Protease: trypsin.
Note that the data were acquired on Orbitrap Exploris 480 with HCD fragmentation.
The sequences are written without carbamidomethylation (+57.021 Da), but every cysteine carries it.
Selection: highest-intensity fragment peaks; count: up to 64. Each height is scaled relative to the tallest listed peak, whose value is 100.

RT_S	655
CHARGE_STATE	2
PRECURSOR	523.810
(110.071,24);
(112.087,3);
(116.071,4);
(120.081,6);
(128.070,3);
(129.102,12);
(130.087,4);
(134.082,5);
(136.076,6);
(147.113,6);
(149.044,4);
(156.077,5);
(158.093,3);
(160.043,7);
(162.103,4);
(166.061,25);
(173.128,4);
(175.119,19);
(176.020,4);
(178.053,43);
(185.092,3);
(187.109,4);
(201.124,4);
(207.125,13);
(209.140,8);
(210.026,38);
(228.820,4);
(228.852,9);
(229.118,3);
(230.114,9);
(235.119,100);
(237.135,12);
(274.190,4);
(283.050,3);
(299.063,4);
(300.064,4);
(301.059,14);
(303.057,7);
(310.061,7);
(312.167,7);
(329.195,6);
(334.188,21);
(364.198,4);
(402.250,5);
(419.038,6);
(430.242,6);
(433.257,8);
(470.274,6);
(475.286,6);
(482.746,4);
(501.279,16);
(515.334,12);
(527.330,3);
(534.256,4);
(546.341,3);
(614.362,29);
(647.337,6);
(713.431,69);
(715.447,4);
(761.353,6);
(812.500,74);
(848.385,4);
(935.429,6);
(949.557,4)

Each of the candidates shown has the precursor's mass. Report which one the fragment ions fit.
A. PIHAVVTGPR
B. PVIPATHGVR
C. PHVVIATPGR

Chosen: C (PHVVIATPGR). Matching b and y ions: 5 for A, 4 for B and 13 for C.

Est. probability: 99%
Identified fragments:
175.119,y1 +R
329.195,y3 +PG
430.242,y4 +T
501.279,y5 +A
614.362,y6 +I
713.431,y7 +V
812.500,y8 +V
949.557,y9 +H
475.286,y9(2+)
235.119,b2 +PH
334.188,b3 +V
433.257,b4 +V
546.341,b5 +I
158.093,y1-17
312.167,y3-17
207.125,a2
209.140,internal HV-28
237.135,internal HV
110.071,Imm-H
112.087,Imm-R-17